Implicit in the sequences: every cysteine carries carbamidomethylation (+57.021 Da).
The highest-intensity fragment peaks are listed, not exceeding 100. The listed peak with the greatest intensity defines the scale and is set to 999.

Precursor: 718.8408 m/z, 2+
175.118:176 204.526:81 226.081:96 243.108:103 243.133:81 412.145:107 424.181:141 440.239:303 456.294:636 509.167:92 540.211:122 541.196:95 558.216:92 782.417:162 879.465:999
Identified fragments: 175.12 is y(1) | 456.29 is y(4) | 782.42 is y(7) | 879.47 is y(8) | 440.24 is y(8)^2 | 558.22 is b(5) | 412.15 is b(4)-H2O | 540.21 is b(5)-H2O | 243.11 is NQ internal | 424.18 is PPND internal
Sequence: EGENQPPNDPAIR
Assignment confidence: very likely
Modifications: none | Chemical formula: C59H93N19O23 | Calculated monoisotopic mass: 1435.6692 Da | Precursor mass error: -1.5 ppm | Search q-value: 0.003 | Organism: Aquifex aeolicus | Neutral mass: 1435.667 Da | Termini: one end was not made by the enzyme | Order taken from the database: E1-Q5, P7-D9, P10-I12

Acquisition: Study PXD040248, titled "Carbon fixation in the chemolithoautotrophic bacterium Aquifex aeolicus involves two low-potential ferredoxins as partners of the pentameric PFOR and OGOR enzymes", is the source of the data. Sample: Aquifex aeolicus. Recorded for this sample: strain: VF5; material: cells; medium: SME mineral medium with thiosulfate under H2/CO2; time: late exponential phase; extract: total protein extract (5% SDS), S-Trap digestion. Digestion of the proteins employed trypsin. The measurements used Q Exactive as the mass spectrometer and HCD for fragmentation.